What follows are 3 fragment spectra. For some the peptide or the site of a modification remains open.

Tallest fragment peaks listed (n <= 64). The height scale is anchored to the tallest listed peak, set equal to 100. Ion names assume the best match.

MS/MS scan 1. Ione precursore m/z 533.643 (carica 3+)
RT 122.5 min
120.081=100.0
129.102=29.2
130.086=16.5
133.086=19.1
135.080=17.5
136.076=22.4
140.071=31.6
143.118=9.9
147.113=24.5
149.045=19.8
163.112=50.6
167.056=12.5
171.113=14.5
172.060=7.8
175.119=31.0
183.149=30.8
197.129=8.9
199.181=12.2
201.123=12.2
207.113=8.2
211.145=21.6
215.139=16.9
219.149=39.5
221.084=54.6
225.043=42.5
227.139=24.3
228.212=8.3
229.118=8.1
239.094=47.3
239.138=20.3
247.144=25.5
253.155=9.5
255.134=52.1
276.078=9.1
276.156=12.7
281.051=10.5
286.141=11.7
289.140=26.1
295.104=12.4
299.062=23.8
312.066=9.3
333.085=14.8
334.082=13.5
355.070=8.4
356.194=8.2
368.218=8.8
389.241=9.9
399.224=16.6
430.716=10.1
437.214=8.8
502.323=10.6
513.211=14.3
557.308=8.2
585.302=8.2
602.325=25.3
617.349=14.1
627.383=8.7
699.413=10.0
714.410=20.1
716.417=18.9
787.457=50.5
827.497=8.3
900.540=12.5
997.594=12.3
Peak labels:
  120.08 Imm-F
  787.46 y7
  219.15 a2
  129.10 y1-18
  247.14 b2
  602.33 b6
  147.11 y1
  716.42 y6
  399.22 int. LAVD
  130.09 y1-17
  617.35 y5
  276.16 y2
  900.54 y8
  997.59 y9
  286.14 int. AVD
  502.32 y4
  389.24 y3
  356.19 int. IGAN
  585.30 b6-17
Top candidate: VFIGANPLAVDLLEK
Probability: 99%
Species: Homo sapiens
Order not fixed by the main ion series: V1-F2, I3-N6

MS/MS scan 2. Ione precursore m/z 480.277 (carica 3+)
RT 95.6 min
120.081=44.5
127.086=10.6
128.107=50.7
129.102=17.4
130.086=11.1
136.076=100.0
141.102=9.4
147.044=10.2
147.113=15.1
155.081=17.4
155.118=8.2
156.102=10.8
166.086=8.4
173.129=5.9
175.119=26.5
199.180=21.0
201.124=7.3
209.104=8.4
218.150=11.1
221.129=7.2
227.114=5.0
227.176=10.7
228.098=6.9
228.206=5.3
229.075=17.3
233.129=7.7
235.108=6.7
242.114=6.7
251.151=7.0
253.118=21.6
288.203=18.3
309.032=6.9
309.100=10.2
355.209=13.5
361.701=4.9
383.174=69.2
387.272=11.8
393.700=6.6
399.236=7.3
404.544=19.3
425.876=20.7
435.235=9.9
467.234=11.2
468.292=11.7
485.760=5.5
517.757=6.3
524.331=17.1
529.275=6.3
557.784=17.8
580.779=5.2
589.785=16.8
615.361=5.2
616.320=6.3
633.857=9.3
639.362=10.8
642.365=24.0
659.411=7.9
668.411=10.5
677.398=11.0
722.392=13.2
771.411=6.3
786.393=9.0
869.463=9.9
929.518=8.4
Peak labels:
  128.11 a1
  120.08 Imm-F
  642.37 y11^2
  129.10 y1-18
  147.11 y1
  355.21 y3
  468.29 y4
  218.15 y2
  130.09 y1-17
  156.10 b1
  668.41 y6
  633.86 y11-17^2
  201.12 y2-17
  399.24 b3
  771.41 b6
Top candidate: (+42.01)-LSRPFQSIIHAK
Probability: 80%

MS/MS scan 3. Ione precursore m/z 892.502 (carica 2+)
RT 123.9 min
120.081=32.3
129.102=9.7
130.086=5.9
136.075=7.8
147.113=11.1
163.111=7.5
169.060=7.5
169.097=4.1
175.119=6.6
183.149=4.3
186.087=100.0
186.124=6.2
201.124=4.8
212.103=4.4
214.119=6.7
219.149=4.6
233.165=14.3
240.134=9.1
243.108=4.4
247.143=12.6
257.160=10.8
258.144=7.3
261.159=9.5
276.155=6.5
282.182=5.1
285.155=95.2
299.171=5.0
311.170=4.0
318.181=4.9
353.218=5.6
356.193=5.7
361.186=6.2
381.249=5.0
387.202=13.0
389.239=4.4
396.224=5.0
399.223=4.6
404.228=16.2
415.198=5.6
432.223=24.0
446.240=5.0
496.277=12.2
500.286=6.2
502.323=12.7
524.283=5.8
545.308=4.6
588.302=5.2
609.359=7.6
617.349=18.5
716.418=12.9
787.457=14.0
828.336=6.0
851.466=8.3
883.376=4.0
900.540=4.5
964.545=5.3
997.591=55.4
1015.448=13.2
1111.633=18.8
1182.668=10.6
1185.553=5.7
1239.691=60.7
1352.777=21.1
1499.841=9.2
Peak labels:
  186.09 b2
  285.16 b3
  1239.69 y12
  997.59 y9
  120.08 Imm-F
  432.22 b4
  1352.78 y13
  1111.63 y10
  617.35 y5
  404.23 a4
  233.17 int. FI-28
  787.46 y7
  716.42 y6
  502.32 y4
  247.14 int. VF
  496.28 int. PLAVD
  147.11 y1
  257.16 a3
  1182.67 y11
  129.10 y1-18
  261.16 int. FI
  1499.84 y14
  609.36 int. PLAVDL
  169.06 b2-17
  258.14 y2-18
  214.12 int. NV
  276.16 y2
  186.12 int. NV-28
  361.19 int. NVF
  130.09 y1-17
  356.19 int. IGAN
  415.20 b4-17
  282.18 int. PLA
  381.25 int. PLAV
  396.22 int. ANPL
  318.18 int. FIG
  399.22 int. LAVD
  219.15 int. VF-28
  545.31 b5
  900.54 y8
  212.10 int. NP
  243.11 int. GAN
  389.24 y3
Top candidate: ANVFIGANPLAVDLLEK
Probability: 99%
Species: Homo sapiens
Order not fixed by the main ion series: A1-N2

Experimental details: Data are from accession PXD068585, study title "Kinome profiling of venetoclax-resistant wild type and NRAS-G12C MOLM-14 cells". Taxonomy: Homo sapiens. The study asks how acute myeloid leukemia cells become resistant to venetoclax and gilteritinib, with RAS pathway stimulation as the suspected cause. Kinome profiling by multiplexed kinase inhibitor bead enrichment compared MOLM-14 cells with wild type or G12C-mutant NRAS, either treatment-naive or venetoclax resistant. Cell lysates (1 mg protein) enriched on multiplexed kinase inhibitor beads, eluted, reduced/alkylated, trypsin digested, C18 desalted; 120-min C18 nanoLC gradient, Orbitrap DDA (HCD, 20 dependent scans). Conditions of this sample: strain: MOLM-14; material: cells; genotype: NRAS G12C; extract: multiplexed kinase inhibitor bead enrichment. The proteins had been digested by trypsin. The peptide ions were fragmented by HCD; the mass spectrometer was Q Exactive HF.